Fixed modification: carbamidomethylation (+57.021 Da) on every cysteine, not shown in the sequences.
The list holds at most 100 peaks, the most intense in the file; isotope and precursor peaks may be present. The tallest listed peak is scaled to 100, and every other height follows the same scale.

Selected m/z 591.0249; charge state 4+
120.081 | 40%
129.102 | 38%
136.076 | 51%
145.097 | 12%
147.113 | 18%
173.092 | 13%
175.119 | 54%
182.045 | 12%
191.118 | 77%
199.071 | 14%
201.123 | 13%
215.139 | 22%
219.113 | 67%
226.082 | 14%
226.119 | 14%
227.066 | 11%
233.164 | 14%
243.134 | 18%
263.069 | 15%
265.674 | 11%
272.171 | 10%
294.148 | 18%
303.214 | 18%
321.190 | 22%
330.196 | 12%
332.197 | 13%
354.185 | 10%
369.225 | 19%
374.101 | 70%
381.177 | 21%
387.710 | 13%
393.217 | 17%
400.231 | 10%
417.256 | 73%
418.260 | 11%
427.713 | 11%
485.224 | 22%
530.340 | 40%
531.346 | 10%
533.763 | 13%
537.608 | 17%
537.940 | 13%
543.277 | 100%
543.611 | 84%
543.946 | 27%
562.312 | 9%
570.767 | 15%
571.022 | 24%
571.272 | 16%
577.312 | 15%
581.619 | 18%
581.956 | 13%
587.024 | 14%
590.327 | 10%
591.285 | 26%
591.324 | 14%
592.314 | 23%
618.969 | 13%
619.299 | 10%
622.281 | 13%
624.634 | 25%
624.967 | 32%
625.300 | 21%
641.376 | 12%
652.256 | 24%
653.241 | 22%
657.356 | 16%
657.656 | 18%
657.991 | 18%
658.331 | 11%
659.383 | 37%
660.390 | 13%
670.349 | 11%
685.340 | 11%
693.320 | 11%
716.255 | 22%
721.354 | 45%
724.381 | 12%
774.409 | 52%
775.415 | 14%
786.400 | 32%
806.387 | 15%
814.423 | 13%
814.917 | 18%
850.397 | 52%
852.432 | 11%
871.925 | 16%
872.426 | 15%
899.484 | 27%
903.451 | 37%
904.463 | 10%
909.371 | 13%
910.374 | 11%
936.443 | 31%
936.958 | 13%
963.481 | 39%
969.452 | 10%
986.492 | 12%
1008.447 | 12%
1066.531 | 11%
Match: QDM[Oxidation]VEDYRNKYEDEINKR
Confidence: firm
Calculated monoisotopic mass: 2360.0703 Da; Backbone bonds with an ion: 12 of 17; Source protein: Keratin, type II cytoskeletal 1 (KRT1, P04264); Observed mass: 2360.070 Da; Order not shown by the fragments: Q1-M3, Y7-K10
Peak labels: Y immonium = 136.076 | y1 = 175.119 | internal EI-CO = 215.139 | b2-H2O = 226.082 | b2-NH3 = 227.066 | internal EI = 243.134 | internal DM[Oxidation] = 263.069 | y4^2+ = 265.674 | y2 = 303.214 | y5-H2O^2+ = 321.190 | y5^2+ = 330.196 | b3-NH3 = 374.101 | y6^2+ = 387.710 | y3-NH3 = 400.231 | y3 = 417.256 | y3 13C = 418.260 | y4 = 530.340 | y4 13C = 531.346 | y8^2+ = 533.763 | y12^3+ = 543.277 | y12^3+ 13C = 543.611 | y12^3+ 13C2 = 543.946 | internal YRNK = 562.312 | y13^3+ = 581.619 | y13^3+ 13C = 581.956 | y14^3+ = 624.634 | y14^3+ 13C = 624.967 | y14^3+ 13C2 = 625.300 | y5-H2O = 641.376 | y15^3+ = 657.656 | y15^3+ 13C = 657.991 | y15^3+ 13C2 = 658.331 | y5 = 659.383 | y5 13C = 660.390 | b6-H2O = 716.255 | y6 = 774.409 | y6 13C = 775.415 | y13^2+ = 871.925 | y13^2+ 13C = 872.426 | y7 = 903.451 | y14^2+ = 936.443

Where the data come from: Taxonomy: Homo sapiens. Recorded for this sample: clinical group: histologically normal; time: adult; material: CD8+ T cells; extract: SDS-PAGE gel protein fractionation; method: gel fractionation, LTQ Orbitrap Elite; fraction: 14. The fragments were produced by HCD.